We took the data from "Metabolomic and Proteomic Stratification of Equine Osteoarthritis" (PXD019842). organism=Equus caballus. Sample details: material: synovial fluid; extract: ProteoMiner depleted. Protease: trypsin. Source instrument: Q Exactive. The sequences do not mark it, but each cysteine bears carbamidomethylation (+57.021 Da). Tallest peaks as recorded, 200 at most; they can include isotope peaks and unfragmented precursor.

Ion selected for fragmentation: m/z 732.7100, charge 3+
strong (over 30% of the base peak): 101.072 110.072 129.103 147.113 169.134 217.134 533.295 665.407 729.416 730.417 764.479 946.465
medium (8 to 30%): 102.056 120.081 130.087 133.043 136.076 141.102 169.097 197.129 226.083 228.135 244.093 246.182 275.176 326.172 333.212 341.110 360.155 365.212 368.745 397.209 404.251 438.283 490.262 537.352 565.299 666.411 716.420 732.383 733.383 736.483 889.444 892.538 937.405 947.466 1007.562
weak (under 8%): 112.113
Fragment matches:
* 101.072 = imm. Q
* 102.056 = imm. E
* 129.103 = y_1-H2O
* 130.087 = y_1-NH3
* 133.043 = imm. C(cam)
* 141.102 = a_2
* 147.113 = y_1
* 169.097 = b_2
* 169.134 = int. PV-CO
* 197.129 = int. PV
* 228.135 = int. VQ
* 244.093 = int. QD
* 246.182 = y_2
* 326.172 = int. PVE
* 333.212 = y_3
* 365.212 = y_7 2+
* 397.209 = int. PVEA
* 404.251 = y_4
* 438.283 = b_4
* 533.295 = y_5
* 537.352 = b_5
* 665.407 = b_6
* 666.411 = b_6 iso1
* 729.416 = y_7
* 730.417 = y_7 iso1
* 736.483 = a_7
* 764.479 = b_7
* 889.444 = y_8
* 892.538 = b_8
* 946.465 = y_9
* 947.466 = y_9 iso1
* 1007.562 = b_9
Best match: APLRVQVQDNEGCPVEASVK
Confidence: almost certain, 99%
Lower-ranked matches: nothing close
Mods: only the fixed ones; Elemental formula: C92H154N28O32S; Theoretical neutral mass: 2195.1005 Da; Share of listed intensity explained: 74%; Bonds covered: 15 of 19; Species: Equus caballus